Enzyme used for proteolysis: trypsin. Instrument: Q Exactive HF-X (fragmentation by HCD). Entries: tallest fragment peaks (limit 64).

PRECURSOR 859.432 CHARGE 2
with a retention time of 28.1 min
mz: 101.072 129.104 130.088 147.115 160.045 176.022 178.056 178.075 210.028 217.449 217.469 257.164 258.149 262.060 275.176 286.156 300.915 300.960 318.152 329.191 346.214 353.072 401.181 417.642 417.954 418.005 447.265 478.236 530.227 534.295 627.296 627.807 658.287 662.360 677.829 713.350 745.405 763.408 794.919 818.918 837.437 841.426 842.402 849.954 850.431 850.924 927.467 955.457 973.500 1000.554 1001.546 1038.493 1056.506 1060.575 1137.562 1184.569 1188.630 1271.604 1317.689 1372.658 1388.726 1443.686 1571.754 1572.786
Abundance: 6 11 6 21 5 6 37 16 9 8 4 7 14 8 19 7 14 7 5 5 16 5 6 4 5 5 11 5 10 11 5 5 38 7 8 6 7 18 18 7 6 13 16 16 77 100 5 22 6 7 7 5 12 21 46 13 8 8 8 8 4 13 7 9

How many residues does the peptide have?
16 residues.

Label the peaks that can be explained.
147.115 y1
275.176 y2
346.214 y3
447.265 y4
534.295 y5
662.360 y6
763.408 y7
1060.575 y10
1188.630 y12
1317.689 y13
794.919 y15++
286.156 b2
401.181 b3
530.227 b4
658.287 b6
955.457 b9
478.236 b9++
1056.506 b10
1184.569 b11
1271.604 b12
1372.658 b13
1443.686 b14
1571.754 b15
129.104 y1-H2O
130.088 y1-NH3
257.164 y2-H2O
258.149 y2-NH3
329.191 y3-NH3
745.405 y7-H2O
1038.493 b10-H2O
627.296 b12-H2O++
677.829 b13-H2O++
713.350 b14-H2O++
927.467 a9
850.431 prec-H2O++
850.924 prec-NH3++
101.072 immonium Q

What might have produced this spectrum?
#1 ERDEGAPSITQSTAQK (98%)